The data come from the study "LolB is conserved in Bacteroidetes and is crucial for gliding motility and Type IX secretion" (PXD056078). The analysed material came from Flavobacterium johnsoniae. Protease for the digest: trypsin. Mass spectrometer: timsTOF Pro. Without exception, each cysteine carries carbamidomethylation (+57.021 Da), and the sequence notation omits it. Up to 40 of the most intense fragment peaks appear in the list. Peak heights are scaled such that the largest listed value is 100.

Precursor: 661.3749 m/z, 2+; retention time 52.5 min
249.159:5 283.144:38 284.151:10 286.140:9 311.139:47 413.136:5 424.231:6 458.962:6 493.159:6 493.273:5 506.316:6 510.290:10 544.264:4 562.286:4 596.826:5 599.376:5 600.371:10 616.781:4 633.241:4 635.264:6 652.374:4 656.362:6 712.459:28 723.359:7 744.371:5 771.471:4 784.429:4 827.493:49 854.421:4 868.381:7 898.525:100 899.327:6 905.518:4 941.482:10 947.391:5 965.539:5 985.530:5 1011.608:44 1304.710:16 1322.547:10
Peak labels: 599.376 y5, 712.459 y6 +L, 827.493 y7 +D, 898.525 y8 +A, 1011.608 y9 +I, 311.139 b2 +FY, 283.144 a2, 652.374 parent-H2O(2+)
ID: FYIADLPILEK - 99%
Mods: none; Monoisotopic mass: 1320.7329 Da; Error: +1.7 ppm; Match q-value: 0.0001